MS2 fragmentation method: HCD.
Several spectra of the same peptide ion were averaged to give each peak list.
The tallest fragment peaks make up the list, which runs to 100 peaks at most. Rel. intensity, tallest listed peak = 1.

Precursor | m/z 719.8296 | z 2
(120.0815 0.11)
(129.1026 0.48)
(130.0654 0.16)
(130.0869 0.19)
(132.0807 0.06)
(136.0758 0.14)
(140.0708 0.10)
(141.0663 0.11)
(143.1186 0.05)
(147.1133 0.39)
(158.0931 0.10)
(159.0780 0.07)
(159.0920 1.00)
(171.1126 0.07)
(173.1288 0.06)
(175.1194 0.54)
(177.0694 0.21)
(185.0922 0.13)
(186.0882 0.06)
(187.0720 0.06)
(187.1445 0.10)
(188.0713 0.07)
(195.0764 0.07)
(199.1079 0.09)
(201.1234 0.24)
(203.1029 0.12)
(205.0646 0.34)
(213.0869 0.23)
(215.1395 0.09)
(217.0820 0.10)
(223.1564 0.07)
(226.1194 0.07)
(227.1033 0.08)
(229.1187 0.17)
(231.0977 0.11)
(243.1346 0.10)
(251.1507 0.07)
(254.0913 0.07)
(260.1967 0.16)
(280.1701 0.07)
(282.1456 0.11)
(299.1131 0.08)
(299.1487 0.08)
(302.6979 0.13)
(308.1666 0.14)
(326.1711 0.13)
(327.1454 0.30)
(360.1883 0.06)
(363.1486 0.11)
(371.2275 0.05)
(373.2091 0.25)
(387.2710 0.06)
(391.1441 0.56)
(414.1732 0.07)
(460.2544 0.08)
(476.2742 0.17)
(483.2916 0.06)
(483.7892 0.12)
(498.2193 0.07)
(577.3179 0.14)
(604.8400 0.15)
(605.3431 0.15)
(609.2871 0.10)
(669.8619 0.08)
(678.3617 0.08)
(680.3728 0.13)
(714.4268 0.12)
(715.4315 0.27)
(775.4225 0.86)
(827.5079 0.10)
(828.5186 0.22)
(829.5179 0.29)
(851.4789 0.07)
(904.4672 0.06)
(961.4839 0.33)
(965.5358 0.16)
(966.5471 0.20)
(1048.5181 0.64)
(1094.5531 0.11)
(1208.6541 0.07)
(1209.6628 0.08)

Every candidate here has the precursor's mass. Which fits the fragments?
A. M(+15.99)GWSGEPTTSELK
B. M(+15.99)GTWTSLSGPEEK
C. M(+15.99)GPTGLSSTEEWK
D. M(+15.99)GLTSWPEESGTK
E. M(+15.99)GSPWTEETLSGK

Candidate A, M(+15.99)GWSGEPTTSELK.

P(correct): 0.99
Peak annotations: 159.0920 (W immonium), 775.4225 (y7), 1048.5181 (y10), 391.1441 (b3), 129.1026 (y1-18), 147.1133 (y1), 205.0646 (b2), 961.4839 (y9), 327.1454 (b3-64), 177.0694 (a2), 130.0869 (y1-17), 476.2742 (y4), 260.1967 (y2), 577.3179 (y5), 363.1486 (a3), 141.0663 (b2-64), 609.2871 (y11-17^2), 678.3617 (y6), 414.1732 (b4-64), 904.4672 (y8), 371.2275 (y3-18)